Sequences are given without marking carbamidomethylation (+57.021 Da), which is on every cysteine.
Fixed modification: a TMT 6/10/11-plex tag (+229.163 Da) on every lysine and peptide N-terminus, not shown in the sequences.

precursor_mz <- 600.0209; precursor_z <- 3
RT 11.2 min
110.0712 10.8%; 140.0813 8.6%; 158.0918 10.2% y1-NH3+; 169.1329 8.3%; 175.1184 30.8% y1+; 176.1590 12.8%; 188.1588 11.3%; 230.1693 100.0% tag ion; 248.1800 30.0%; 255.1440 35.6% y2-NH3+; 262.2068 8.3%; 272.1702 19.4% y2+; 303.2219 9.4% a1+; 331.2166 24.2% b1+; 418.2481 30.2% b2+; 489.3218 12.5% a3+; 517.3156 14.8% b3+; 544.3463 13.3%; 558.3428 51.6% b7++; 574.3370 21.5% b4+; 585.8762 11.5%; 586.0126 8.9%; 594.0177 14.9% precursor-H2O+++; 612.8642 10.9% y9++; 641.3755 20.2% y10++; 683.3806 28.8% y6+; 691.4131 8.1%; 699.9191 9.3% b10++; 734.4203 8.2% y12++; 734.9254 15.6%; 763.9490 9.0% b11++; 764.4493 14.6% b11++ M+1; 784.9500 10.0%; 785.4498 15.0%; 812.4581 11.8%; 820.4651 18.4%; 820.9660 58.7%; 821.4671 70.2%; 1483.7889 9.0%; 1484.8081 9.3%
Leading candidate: TSVGPSKPVSQPR
Est. probability: 0.99
Modifications: only the fixed ones; Elemental formula: C73[13C]8H138N20[15N]2O23; Precursor mass error: -5.9 ppm; Share of listed intensity explained: 58%; Cleavages seen: 8 of 12; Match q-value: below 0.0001

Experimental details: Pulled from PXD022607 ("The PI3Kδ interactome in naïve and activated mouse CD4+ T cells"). Taxon: Mus musculus. The protein sample was treated with trypsin for digestion. For these measurements the instrument was Q Exactive Plus and fragmentation was done by HCD.